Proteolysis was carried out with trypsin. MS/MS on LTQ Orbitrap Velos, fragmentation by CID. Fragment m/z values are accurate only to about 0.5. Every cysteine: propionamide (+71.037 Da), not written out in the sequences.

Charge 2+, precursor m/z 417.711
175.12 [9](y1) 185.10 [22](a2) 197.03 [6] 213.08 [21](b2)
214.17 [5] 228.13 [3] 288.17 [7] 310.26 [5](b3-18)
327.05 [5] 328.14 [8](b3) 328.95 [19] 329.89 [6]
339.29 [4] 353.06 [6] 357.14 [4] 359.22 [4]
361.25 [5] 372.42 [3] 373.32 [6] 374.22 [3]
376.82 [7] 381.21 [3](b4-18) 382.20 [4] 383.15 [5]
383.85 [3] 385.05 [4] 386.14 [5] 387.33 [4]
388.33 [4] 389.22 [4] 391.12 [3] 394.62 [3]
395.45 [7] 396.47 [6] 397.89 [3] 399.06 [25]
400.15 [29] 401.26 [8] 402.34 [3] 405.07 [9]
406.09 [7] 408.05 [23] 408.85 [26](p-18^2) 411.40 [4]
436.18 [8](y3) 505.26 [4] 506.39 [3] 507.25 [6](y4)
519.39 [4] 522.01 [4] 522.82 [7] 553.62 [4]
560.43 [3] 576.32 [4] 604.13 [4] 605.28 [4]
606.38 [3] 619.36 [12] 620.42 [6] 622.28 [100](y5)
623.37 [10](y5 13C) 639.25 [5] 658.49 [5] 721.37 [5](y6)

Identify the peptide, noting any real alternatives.
IVDASCR (0.95)